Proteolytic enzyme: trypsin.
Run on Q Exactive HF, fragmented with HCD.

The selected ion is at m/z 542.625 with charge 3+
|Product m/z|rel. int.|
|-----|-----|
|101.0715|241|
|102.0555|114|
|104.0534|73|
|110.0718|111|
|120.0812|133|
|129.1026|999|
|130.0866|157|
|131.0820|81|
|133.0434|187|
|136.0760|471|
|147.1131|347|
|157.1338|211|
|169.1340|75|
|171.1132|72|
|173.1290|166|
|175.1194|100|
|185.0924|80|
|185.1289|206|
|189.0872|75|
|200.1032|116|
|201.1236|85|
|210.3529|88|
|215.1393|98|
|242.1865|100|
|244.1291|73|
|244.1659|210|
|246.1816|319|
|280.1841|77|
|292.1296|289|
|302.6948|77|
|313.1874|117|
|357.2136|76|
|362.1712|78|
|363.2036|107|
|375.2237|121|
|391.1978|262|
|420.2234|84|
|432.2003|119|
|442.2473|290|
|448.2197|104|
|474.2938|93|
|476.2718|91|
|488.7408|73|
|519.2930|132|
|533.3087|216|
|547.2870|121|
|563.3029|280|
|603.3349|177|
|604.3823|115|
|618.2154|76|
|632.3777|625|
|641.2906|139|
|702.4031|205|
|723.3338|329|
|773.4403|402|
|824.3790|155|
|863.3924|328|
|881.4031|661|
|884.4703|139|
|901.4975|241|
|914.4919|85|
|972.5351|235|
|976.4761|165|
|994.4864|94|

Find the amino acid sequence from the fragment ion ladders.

The precursor appears at m/z 542.625 with charge 3+; its neutral mass is 1624.853 Da.

Starting from water plus a proton (19.018), the y series reads from the C-terminus:
y1 147.1131: +128.0953 = K
y2 246.1816: +99.0685 = V
y3 375.2237: +129.0421 = E
y4 476.2718: +101.0481 = T
y5 563.3029: +87.0311 = S
y6 723.3338: +160.0309 = C(+57.02)
y7 824.3790: +101.0452 = T
y8 881.4031: +57.0241 = G
y9 994.4864: +113.0833 = L/I
Mass difference, last y ion to MH+: 631.37 = unidentified residues

b series from the N-terminal end, starting value H+ (1.007):
b2 242.1865: +241.1792 = a gap that fits K + L/I (order open)
b(n) 533.3087: +291.1222 = a gap that fits Q + Y (order open)
b(n) 632.3777: +99.0690 = V

Reading, N- to C-terminus: {241.1792}{291.1222}VLGTC[+57.0215]STEVK (unresolved stretches are given as masses). L is written for L/I.

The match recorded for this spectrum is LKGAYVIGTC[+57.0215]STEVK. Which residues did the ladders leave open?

LK accounts for the 241.1792 gap (calc. 241.179).
GAY accounts for the 291.1222 gap (calc. 291.122).
The whole peptide comes to 1624.849 Da, against 1624.853 measured.

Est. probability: 99%
Labelled peaks: E immonium = 102.06, y1-H2O = 129.10, y1-NH3 = 130.09, C(cam) immonium = 133.04, Y immonium = 136.08, y1 = 147.11, internal IG = 171.11, internal ST = 189.09, b2 = 242.19, y2 = 246.18, internal GAY = 292.13, y3-H2O = 357.21, y6^2+ = 362.17, y3 = 375.22, internal GAYV = 391.20, internal KGAY = 420.22, y8-H2O^2+ = 432.20, y4 = 476.27, y9-H2O^2+ = 488.74, b5 = 533.31, y10^2+ = 547.29, y5 = 563.30, a6 = 604.38, b6 = 632.38, y6 = 723.33, y7 = 824.38, y8-H2O = 863.39, y8 = 881.40, y9-H2O = 976.48, y9 = 994.49